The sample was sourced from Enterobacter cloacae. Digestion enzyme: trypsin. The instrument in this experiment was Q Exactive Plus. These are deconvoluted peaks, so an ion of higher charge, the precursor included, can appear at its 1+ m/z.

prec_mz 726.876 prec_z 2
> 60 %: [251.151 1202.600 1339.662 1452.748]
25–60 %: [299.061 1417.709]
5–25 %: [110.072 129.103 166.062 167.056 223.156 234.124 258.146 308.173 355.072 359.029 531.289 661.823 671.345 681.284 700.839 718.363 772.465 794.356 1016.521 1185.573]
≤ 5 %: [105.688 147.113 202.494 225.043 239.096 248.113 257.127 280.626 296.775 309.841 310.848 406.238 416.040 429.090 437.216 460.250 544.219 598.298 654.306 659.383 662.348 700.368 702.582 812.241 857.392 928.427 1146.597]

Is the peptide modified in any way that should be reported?
No.

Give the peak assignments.
147.11  y1 +K
460.25  y4 +NAQ
531.29  y5 +A
659.38  y6 +K
772.47  y7 +L
1016.52  y9 +ED
1202.60  y11 +GE
1339.66  y12 +H
251.15  b2 +LH
308.17  b3 +G
437.22  b4 +E
681.28  b6 +ED
794.36  b7 +L
129.10  y1-H2O
258.15  y2-NH3
1185.57  y11-NH3
661.82  y12-NH3^2
223.16  a2
718.36  precursor-NH3^2
1452.75  precursor
110.07  H immonium

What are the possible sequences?
LHGEEDLKANAQK
Conf.: secure, 99%